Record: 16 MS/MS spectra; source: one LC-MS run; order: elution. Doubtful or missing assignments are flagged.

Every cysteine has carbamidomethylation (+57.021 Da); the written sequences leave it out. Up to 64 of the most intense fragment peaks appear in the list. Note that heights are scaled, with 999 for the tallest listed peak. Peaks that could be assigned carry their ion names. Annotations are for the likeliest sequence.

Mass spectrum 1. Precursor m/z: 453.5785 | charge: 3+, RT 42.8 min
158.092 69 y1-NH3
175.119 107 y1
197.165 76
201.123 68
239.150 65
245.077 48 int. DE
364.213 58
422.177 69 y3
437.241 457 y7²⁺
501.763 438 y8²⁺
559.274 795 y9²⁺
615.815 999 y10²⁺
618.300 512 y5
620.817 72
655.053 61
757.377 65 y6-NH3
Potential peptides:
1. KLDEVRPVSCR (prob. 99%)
Share of listed intensity explained: 90%
Bond coverage: 7 of 10
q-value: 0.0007

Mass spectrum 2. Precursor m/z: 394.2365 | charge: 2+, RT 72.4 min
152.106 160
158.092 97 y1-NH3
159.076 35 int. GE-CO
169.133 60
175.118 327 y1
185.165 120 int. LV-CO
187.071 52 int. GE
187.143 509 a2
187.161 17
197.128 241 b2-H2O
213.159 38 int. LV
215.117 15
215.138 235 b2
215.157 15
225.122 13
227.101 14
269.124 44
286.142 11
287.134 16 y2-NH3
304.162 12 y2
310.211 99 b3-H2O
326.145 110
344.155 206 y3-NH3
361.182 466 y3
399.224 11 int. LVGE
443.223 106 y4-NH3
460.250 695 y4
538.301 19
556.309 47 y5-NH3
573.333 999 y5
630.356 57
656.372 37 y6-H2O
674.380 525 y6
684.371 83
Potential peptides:
1. LTLVGER (prob. 98%)
Share of listed intensity explained: 89%
Bond coverage: 6 of 6
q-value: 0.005

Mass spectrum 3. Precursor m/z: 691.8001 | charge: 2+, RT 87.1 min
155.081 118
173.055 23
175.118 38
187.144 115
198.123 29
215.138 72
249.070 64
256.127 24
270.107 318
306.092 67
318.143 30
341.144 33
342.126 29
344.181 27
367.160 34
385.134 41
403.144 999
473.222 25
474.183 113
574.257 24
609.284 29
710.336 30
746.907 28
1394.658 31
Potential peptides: no reliable match

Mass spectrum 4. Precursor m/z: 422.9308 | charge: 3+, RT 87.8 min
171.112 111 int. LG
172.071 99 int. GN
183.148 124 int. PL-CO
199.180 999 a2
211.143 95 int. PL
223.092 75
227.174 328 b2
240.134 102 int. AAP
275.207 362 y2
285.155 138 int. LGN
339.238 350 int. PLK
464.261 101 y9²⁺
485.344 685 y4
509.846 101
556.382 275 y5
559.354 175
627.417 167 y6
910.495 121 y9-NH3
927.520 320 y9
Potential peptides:
1. ILLGNEAAPLKK (prob. 99%)
Share of listed intensity explained: 93%
Bond coverage: 6 of 11
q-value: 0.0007

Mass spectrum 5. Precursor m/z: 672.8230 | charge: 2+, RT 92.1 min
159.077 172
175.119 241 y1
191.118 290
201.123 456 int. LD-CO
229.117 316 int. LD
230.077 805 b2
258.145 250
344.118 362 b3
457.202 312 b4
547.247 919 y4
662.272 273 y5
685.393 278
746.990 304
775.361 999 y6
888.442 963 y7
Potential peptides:
1. NDNLILDNEER (prob. 99%)
Share of listed intensity explained: 81%
Bond coverage: 7 of 10
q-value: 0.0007

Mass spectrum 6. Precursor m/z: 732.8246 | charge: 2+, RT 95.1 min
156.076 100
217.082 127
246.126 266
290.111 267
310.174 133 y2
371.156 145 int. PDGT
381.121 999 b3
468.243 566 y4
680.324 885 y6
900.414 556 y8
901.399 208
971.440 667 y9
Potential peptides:
1. YGCIAGYPDGTYK (prob. 99%)
Share of listed intensity explained: 80%
Bond coverage: 6 of 12
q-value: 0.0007

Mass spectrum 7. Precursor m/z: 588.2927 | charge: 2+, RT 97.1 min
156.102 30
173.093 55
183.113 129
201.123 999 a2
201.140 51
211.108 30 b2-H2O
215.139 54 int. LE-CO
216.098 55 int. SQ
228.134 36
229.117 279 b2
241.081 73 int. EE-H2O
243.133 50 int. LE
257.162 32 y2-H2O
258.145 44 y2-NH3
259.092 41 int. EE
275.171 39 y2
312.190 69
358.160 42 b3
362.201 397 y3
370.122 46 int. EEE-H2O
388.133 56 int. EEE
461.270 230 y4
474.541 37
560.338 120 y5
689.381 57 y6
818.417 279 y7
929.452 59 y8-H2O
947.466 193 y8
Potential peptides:
1. DLEEEVVSQK (prob. 99%)
Share of listed intensity explained: 89%
Bond coverage: 7 of 9
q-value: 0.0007

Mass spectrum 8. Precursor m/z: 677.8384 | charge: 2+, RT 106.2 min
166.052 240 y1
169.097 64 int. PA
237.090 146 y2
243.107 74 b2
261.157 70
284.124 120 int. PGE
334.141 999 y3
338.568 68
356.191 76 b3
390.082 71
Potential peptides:
1. QNLPVPGESVPAM[+15.9949] (prob. 90%)
Share of listed intensity explained: 89%
Bond coverage: 5 of 12
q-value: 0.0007

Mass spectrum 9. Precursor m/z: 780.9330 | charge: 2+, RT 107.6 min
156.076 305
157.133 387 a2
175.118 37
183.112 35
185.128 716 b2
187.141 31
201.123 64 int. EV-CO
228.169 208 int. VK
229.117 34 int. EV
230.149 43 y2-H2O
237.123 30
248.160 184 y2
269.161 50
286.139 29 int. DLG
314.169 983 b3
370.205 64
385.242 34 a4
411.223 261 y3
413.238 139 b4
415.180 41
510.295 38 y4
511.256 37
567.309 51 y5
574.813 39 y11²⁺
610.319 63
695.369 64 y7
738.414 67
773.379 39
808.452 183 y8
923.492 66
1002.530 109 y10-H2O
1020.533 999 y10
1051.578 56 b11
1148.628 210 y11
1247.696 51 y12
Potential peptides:
1. ALEVKPDLGAGVYTK (prob. 99%)
Share of listed intensity explained: 85%
Bond coverage: 10 of 14
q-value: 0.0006

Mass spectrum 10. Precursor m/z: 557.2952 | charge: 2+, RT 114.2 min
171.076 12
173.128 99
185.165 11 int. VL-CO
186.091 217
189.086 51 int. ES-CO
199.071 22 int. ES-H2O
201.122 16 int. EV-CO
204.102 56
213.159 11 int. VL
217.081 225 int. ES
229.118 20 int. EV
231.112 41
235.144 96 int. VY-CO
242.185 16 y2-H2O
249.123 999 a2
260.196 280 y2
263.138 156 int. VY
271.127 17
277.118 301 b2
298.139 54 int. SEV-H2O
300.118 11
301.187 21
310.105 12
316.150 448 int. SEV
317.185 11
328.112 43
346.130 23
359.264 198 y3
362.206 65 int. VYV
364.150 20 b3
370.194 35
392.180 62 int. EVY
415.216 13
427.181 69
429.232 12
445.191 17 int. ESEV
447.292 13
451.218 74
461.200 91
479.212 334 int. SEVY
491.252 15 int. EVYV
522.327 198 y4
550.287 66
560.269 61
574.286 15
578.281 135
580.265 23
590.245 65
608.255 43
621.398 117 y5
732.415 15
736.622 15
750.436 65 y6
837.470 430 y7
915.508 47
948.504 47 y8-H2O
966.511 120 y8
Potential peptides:
1. FESEVYVLK (prob. 99%)
Share of listed intensity explained: 76%
Bond coverage: 7 of 8
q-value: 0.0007

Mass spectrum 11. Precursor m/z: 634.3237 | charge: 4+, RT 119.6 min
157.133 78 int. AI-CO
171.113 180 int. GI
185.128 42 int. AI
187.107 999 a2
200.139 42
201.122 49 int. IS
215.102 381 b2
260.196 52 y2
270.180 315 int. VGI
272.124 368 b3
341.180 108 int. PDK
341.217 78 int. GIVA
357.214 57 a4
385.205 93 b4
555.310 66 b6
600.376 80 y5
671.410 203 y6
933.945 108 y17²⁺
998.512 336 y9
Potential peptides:
1. DVGIVAISSNNIESHPDDAPDKLK (prob. 90%)
Share of listed intensity explained: 99%
Bond coverage: 9 of 23
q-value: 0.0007

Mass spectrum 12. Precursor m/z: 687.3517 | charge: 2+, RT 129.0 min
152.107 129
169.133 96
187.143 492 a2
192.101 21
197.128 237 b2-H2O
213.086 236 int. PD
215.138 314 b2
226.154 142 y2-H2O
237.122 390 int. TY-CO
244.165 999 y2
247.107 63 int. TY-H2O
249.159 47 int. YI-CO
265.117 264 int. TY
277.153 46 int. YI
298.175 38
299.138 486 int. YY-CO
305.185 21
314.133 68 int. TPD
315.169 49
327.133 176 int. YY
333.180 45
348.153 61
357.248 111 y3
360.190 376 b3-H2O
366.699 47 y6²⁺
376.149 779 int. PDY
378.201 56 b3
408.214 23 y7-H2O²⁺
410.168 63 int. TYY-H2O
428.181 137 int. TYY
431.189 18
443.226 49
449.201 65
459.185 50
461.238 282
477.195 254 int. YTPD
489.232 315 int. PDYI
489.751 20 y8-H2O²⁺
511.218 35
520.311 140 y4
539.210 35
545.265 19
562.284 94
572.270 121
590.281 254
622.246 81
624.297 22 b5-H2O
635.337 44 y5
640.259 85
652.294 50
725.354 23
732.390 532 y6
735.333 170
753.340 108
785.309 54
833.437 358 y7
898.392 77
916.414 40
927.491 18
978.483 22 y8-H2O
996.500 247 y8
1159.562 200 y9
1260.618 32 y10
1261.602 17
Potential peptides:
1. LTYYTPDYIPK (prob. 99%)
Share of listed intensity explained: 78%
Bond coverage: 9 of 10
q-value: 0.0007

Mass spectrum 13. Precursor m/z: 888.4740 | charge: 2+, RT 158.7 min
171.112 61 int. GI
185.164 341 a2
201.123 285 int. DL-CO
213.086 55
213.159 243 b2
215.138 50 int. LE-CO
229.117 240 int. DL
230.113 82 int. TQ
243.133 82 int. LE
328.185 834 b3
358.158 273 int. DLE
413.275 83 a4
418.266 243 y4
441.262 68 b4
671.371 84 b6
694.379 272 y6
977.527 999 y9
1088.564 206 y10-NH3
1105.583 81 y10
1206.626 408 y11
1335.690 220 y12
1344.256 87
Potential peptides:
1. LVDLETQPSVFETGIK (prob. 99%)
Share of listed intensity explained: 97%
Bond coverage: 8 of 15
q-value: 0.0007

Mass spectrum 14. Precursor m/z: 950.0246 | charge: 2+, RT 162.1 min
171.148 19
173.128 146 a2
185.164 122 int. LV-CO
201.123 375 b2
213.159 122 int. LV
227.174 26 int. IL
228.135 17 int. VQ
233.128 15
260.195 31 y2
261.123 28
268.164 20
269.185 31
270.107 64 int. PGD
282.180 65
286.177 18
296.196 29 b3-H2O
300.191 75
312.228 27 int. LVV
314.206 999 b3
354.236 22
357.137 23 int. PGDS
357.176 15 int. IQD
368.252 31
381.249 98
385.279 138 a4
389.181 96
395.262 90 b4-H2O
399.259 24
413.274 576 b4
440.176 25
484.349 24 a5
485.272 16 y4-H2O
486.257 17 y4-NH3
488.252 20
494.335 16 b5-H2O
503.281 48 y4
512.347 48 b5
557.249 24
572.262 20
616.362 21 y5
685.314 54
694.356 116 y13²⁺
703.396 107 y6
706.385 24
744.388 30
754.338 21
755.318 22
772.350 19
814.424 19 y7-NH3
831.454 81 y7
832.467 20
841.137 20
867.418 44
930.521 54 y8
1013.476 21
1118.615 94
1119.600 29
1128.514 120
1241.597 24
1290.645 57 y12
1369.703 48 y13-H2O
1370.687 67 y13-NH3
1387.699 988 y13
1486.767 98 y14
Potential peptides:
1. SILVVPGDSTVQSIQDLK (prob. 99%)
Share of listed intensity explained: 80%
Bond coverage: 11 of 17
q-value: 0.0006

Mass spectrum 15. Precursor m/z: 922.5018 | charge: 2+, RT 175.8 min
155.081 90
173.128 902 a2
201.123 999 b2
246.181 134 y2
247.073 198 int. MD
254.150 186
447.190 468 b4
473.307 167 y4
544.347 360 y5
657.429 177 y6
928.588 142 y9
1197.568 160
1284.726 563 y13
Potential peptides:
1. TVMDIGGNQGTLIANIVK (prob. 90%)
Share of listed intensity explained: 90%
Bond coverage: 8 of 17
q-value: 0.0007

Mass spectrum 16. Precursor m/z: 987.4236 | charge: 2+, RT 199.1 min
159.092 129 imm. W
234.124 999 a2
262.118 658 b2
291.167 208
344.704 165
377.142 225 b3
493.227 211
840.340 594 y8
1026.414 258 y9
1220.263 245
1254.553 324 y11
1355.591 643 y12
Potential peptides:
1. NFDELTDLWGEM[+15.9949]SDSAK (prob. 90%)
Share of listed intensity explained: 82%
Bond coverage: 6 of 16
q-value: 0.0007

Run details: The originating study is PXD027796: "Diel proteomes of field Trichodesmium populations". Sample details: organism: Trichodesmium; material: colonies of mixed morphology; setting: open ocean surface, subtropical Atlantic; extract: SDS protein extract, tryptic digest. The proteins had been digested by trypsin. Instrument = Q Exactive HF.